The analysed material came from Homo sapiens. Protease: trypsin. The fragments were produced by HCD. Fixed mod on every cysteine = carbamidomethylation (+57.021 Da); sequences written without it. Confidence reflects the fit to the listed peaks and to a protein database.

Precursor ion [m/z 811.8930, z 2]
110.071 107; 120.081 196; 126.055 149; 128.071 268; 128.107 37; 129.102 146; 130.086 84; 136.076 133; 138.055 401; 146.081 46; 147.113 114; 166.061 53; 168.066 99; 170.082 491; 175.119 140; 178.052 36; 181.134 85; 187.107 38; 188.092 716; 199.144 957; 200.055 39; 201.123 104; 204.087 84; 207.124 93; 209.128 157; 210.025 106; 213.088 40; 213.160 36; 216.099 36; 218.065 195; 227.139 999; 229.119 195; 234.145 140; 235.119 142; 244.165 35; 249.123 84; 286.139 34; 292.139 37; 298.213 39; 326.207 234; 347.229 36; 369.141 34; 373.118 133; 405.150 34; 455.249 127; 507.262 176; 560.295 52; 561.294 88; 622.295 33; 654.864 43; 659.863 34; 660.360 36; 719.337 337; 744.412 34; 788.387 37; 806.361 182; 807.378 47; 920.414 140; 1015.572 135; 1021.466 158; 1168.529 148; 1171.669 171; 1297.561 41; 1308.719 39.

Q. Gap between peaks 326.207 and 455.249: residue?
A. Here the gap is 129.042, a match for glutamate (E) with its residue mass of 129.043.

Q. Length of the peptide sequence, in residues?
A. 14 residues long.

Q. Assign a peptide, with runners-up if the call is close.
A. (ac)-ALVEFTNSPDCLSK (confidence 99%)

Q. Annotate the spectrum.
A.
- 120.081: imm. F
- 129.102: y1-H2O
- 130.086: y1-NH3
- 147.113: y1
- 199.144: a2
- 201.123: internal LS
- 209.128: b2-H2O
- 213.088: internal PD
- 213.160: internal LV
- 216.099: internal TN
- 227.139: b2
- 229.119: internal VE
- 234.145: y2
- 249.123: internal FT
- 298.213: a3
- 326.207: b3
- 347.229: y3
- 373.118: internal PDC
- 455.249: b4
- 507.262: y4
- 719.337: y6
- 920.414: y8
- 1021.466: y9
- 1168.529: y10
- 1297.561: y11

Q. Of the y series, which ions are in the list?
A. y1, y2, y3, y4, y6, y8, y9, y10 and y11.

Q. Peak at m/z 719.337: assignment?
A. At m/z 719.337 the ion is y6, which denotes the last 6 residues (PDCLSK), charge 1+.

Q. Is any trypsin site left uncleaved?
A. No site was missed.